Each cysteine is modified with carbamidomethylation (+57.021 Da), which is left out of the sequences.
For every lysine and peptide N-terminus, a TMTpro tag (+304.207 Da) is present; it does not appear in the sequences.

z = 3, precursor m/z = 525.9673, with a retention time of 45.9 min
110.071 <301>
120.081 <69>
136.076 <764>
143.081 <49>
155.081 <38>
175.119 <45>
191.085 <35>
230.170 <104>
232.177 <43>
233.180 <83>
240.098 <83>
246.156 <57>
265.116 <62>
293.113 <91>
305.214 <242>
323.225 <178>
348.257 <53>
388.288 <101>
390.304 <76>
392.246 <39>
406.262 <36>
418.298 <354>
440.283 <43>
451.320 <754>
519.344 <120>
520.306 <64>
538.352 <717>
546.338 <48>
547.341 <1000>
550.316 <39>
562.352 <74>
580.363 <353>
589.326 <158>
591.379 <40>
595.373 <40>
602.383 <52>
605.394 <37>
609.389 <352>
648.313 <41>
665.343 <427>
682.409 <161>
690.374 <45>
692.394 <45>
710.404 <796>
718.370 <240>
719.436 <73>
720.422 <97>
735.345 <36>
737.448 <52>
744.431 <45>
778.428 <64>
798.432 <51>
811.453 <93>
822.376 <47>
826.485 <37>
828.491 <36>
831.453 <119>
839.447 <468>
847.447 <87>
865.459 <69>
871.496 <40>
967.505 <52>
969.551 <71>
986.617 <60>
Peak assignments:
imm Y: 136.076
int. EY-28: 265.116
int. EY: 293.113
cleaved tag: 305.214
a1: 390.304
b1: 418.298
y1: 451.320
a2: 519.344
y2: 538.352
b2: 547.341
y3-18: 591.379
y3: 609.389
a3: 682.409
b3-18: 692.394
b3: 710.404
y4-18: 719.436
y4-17: 720.422
y4: 737.448
a4: 811.453
b4: 839.447
b5: 967.505
Possible identities:
  LEYEQASK	99%
Modifications: only the fixed ones
Molecular formula: C58[13C]14H116N12[15N]4O22
Precursor mass error: -0.0 ppm
Explained intensity: 63%
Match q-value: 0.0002
Measured neutral mass: 1574.880 Da
Order not fixed by the main ion series: none

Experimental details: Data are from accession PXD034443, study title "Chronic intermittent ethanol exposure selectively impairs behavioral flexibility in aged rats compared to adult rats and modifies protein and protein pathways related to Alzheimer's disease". Organism of origin: Rattus norvegicus. Experimental condition: material: hippocampus; time: aged (70 weeks old at start); tmt mix: ethanol gavage and water gavage rats; fraction: 22. The digestion used trypsin. Instrument of acquisition: Q Exactive HF.